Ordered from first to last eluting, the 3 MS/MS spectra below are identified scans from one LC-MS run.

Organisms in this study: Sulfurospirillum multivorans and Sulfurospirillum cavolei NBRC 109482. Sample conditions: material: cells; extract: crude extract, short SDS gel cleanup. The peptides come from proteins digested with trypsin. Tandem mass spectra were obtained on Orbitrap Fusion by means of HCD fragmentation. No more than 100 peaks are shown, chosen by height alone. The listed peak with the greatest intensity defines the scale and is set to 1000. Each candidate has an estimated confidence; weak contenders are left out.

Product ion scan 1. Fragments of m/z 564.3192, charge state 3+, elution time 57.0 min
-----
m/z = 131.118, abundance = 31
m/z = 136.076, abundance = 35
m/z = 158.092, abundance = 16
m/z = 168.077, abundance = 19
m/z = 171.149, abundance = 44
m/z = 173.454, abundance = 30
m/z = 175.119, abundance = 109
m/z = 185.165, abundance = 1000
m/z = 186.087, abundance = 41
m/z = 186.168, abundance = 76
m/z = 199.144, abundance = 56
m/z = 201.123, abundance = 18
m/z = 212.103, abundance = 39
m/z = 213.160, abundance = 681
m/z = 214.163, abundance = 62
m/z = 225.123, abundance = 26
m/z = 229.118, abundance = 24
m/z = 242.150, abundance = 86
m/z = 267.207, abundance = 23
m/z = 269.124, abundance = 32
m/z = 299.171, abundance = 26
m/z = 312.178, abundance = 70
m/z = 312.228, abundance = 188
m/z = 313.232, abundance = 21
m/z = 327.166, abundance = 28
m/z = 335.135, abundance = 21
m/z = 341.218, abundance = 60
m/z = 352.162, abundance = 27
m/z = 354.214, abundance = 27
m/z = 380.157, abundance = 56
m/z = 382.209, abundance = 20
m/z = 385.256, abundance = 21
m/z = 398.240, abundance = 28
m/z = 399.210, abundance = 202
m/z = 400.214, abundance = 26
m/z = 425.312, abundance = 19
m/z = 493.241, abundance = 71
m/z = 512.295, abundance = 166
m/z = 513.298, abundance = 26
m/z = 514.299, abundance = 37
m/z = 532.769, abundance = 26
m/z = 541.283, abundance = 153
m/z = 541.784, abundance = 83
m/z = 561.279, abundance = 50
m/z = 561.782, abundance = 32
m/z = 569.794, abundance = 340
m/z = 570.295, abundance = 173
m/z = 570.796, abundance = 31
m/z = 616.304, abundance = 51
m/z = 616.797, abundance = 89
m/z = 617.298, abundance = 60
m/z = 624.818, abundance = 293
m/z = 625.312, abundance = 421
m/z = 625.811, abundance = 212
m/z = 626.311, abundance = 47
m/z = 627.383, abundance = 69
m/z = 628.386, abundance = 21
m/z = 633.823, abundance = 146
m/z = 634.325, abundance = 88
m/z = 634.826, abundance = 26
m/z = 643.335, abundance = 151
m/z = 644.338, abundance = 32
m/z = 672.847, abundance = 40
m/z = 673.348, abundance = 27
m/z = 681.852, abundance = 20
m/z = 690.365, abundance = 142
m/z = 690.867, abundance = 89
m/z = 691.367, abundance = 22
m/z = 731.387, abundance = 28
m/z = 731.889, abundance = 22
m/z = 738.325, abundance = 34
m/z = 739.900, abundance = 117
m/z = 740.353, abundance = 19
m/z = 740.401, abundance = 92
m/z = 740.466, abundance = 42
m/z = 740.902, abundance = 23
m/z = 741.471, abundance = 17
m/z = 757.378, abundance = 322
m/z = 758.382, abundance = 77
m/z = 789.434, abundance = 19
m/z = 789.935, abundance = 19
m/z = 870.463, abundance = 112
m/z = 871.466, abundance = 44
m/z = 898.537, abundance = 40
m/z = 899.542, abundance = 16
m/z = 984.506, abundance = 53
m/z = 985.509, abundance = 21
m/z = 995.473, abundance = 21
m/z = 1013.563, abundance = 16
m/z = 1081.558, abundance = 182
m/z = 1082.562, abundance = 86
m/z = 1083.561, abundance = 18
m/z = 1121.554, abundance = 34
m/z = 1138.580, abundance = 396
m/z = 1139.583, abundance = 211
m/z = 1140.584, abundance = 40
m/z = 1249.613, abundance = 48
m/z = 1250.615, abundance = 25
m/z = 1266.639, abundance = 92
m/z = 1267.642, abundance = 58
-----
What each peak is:
y1 +R	175.119
y2 +H	312.178
y3 +S	399.210
y4 +L	512.295
y5 +M	643.335
y6 +N	757.378
y7 +L	870.463
y8 +N	984.506
y9 +P	1081.558
y9(2+)	541.283
y10 +G	1138.580
y10(2+)	569.794
y11 +Q	1266.639
y11(2+)	633.823
y12(2+) +I	690.365
y13(2+) +V	739.900
y14(2+) +V	789.434
b2 +IV	213.160
b3 +V	312.228
b4 +I	425.312
y1-17	158.092
y6-17	740.353
y9-17(2+)	532.769
y10-17	1121.554
y10-17(2+)	561.279
y11-17	1249.613
y11-18(2+)	624.818
y11-17(2+)	625.312
y12-17(2+)	681.852
y13-17(2+)	731.387
a2	185.165
VV-28 internal	171.149
QG internal	186.087
VV internal	199.144
LS internal	201.123
PN internal	212.103
IQ internal	242.150
GPN internal	269.124
IQG internal	299.171
VIQ internal	341.218
GPNL internal	382.209
VIQG internal	398.240
a2 isotope	186.168
b2 isotope	214.163
b3 isotope	313.232
y3 isotope	400.214
y4 isotope	513.298
y9(2+) isotope	541.784
y10-17(2+) isotope	561.782
y10(2+) isotope	570.295
y10(2+) 2nd isotope	570.796
y11-17(2+) isotope	625.811
y11-17(2+) 2nd isotope	626.311
y11(2+) isotope	634.325
y11(2+) 2nd isotope	634.826
y5 isotope	644.338
y12(2+) isotope	690.867
y12(2+) 2nd isotope	691.367
y13-17(2+) isotope	731.889
y13(2+) isotope	740.401
y13(2+) 2nd isotope	740.902
y6 isotope	758.382
y14(2+) isotope	789.935
y7 isotope	871.466
y8 isotope	985.509
y9 isotope	1082.562
y9 2nd isotope	1083.561
y10 isotope	1139.583
y10 2nd isotope	1140.584
y11-17 isotope	1250.615
y11 isotope	1267.642
Peptide: IVVIQGPNLNMLSHR, probability 0.99
PTMs: none
Error: +0.5 ppm
Matched intensity: 89%
From protein: 3-dehydroquinate dehydratase (aroQ, A0AA86AKQ7)
Precursor neutral mass: 1689.936 Da

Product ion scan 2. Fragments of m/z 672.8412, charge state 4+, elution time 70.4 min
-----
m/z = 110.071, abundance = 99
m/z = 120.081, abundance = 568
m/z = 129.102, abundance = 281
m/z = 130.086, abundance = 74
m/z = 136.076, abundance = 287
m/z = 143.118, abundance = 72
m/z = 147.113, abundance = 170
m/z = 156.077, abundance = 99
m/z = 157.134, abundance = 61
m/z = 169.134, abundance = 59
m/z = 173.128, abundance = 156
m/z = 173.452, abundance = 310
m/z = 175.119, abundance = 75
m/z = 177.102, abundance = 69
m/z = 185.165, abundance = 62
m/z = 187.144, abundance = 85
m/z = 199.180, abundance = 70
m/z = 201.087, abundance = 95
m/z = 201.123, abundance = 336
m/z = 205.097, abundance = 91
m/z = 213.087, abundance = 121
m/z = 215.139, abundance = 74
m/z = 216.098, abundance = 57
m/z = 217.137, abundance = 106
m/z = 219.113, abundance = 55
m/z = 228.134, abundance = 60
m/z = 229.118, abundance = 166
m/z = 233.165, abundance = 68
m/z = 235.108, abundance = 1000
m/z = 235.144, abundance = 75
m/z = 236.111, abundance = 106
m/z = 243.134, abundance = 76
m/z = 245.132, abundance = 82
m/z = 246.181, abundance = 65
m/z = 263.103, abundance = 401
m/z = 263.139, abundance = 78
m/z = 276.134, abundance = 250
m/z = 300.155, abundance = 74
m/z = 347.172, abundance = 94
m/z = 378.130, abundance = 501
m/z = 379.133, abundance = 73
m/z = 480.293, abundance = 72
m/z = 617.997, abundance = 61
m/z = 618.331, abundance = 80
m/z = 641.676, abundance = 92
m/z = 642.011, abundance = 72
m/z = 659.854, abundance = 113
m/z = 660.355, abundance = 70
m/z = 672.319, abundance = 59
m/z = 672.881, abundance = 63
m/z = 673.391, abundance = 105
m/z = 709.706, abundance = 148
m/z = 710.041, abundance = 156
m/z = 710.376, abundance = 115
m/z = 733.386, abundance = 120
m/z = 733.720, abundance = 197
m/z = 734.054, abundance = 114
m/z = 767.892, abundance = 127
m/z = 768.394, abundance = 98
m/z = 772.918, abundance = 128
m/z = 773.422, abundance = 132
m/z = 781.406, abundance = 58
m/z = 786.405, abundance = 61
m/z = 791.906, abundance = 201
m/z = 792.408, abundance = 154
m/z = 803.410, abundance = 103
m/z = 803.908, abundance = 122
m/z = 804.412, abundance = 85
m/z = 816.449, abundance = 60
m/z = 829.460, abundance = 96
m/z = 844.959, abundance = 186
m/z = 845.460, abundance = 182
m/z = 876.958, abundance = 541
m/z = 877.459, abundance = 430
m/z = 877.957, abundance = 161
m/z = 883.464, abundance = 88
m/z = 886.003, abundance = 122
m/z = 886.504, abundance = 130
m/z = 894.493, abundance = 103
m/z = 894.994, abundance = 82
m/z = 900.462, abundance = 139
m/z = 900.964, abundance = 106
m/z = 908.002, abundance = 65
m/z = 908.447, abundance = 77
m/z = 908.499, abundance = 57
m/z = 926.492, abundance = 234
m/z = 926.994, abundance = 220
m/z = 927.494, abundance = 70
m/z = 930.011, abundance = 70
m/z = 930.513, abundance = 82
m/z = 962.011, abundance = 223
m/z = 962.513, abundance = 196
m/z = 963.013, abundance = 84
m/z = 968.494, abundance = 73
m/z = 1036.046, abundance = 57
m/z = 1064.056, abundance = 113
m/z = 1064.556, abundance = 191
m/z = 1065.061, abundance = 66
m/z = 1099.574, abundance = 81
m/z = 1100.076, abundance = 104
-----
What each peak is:
y1 +K	147.113
y2 +V	246.181
y4 +PH	480.293
y13(2+)	791.906
y15(2+) +GI	876.958
y16(2+) +V	926.492
y16(3+)	617.997
y17(2+) +A	962.011
y17(3+)	641.676
y19(2+) +GF	1064.056
y19(3+)	709.706
y20(2+) +A	1099.574
y20(3+)	733.386
b2 +DF	263.103
b3 +D	378.130
y1-18	129.102
y1-17	130.086
y15-64(2+)	844.959
y16-64(2+)	894.493
y17-64(2+)	930.011
a2	235.108
GF-28 internal	177.102
AE internal	201.087
DL-28 internal	201.123
GF internal	205.097
FA internal	219.113
AVG internal	228.134
DL internal	229.118
AGF internal	276.134
DLA internal	300.155
AGFA internal	347.172
imm. H	110.071
imm. F	120.081
a2 isotope	236.111
b3 isotope	379.133
y16(3+) isotope	618.331
y17(3+) isotope	642.011
y19(3+) isotope	710.041
y19(3+) 2nd isotope	710.376
y20(3+) isotope	733.720
y20(3+) 2nd isotope	734.054
y13(2+) isotope	792.408
y15-64(2+) isotope	845.460
y15(2+) isotope	877.459
y15(2+) 2nd isotope	877.957
y16-64(2+) isotope	894.994
y16(2+) isotope	926.994
y16(2+) 2nd isotope	927.494
y17-64(2+) isotope	930.513
y17(2+) isotope	962.513
y17(2+) 2nd isotope	963.013
y19(2+) isotope	1064.556
y19(2+) 2nd isotope	1065.061
y20(2+) isotope	1100.076
Peptide: DFDLAGFAVGIAEKDEM(+15.99)NRLPHVK, probability 0.99
PTMs: oxidation on M17
Error: -0.8 ppm
Matched intensity: 68%
From protein: Phosphoribosylformylglycinamidine cyclo-ligase (purM, A0AA86AKT1)
Precursor neutral mass: 2687.336 Da

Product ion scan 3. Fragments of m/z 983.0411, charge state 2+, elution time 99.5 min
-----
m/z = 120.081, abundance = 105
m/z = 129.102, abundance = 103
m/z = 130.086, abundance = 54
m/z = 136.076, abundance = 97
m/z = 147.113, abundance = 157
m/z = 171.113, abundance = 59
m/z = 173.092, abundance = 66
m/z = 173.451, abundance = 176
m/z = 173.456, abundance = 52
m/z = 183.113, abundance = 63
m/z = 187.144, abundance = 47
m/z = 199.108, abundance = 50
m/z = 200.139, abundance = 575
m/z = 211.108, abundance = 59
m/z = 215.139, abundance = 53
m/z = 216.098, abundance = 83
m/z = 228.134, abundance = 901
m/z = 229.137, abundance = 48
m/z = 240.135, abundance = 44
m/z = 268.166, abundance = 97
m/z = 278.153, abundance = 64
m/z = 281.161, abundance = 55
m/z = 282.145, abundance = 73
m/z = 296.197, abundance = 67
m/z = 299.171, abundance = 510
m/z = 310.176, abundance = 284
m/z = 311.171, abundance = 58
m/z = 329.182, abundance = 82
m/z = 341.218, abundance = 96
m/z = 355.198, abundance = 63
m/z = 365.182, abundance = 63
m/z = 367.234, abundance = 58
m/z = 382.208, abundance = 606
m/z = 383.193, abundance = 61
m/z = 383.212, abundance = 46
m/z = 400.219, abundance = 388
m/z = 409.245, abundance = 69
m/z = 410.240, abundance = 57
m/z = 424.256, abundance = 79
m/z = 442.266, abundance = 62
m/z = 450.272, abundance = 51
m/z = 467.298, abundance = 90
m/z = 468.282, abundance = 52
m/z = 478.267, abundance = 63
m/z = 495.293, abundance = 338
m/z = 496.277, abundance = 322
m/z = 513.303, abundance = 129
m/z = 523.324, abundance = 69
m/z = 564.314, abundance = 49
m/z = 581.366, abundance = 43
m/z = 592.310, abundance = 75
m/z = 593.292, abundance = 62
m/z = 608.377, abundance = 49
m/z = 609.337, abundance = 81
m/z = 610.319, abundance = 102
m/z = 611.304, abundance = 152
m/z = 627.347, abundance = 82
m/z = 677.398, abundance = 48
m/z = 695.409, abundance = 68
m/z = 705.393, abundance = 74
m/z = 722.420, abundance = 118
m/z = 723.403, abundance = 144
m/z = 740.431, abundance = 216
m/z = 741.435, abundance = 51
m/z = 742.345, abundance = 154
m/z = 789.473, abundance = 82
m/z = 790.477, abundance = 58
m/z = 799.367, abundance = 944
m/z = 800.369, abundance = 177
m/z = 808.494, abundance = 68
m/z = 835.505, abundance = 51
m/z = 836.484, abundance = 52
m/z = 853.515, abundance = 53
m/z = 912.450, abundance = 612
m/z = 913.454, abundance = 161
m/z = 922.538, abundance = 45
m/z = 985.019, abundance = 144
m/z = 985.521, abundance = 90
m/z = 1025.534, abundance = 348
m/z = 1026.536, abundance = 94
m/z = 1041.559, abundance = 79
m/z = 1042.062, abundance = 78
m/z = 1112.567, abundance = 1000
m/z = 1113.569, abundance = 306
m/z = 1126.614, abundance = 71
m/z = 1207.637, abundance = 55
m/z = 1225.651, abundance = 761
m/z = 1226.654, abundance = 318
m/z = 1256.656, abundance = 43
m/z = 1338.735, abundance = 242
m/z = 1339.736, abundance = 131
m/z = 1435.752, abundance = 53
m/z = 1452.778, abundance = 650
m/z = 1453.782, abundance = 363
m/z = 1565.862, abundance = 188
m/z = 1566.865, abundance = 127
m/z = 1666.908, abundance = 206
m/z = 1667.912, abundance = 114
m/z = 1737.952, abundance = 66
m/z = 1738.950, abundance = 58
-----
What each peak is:
y1 +K	147.113
y2 +Y	310.176
y3 +V	409.245
y4 +S	496.277
y5 +D	611.304
y6 +M	742.345
y7 +G	799.367
y8 +L	912.450
y9 +L	1025.534
y10 +S	1112.567
y11 +L	1225.651
y12 +L	1338.735
y13 +N	1452.778
y14 +I	1565.862
y15 +T	1666.908
y16 +A	1737.952
b2 +NL	228.134
b3 +A	299.171
b4 +T	400.219
b5 +I	513.303
b6 +N	627.347
b7 +L	740.431
b8 +L	853.515
y1-18	129.102
y1-17	130.086
y4-18	478.267
y5-18	593.292
y11-18	1207.637
y13-17	1435.752
b2-17	211.108
b3-18	281.161
b3-17	282.145
b4-18	382.208
b4-17	383.193
b5-18	495.293
b6-18	609.337
b6-17	610.319
b7-18	722.420
b7-17	723.403
b8-18	835.505
b8-17	836.484
b9-18	922.538
a2	200.139
LG internal	171.113
AT internal	173.092
TI-28 internal	187.144
TI internal	215.139
TIN-18 internal	311.171
TIN internal	329.182
INL internal	341.218
TINL internal	442.266
imm. Y	136.076
b2 isotope	229.137
b4-18 isotope	383.212
b7 isotope	741.435
y7 isotope	800.369
y8 isotope	913.454
y9 isotope	1026.536
y10 isotope	1113.569
y11 isotope	1226.654
y12 isotope	1339.736
y13 isotope	1453.782
y14 isotope	1566.865
y15 isotope	1667.912
y16 isotope	1738.950
Peptide: NLATINLLSLLGMDSVYK, probability 0.99
PTMs: none
Error: +1.2 ppm
Matched intensity: 85%
From protein: Peptidoglycan glycosyltransferase (SMUL_2303, A0AA86AQ06)
Precursor neutral mass: 1964.068 Da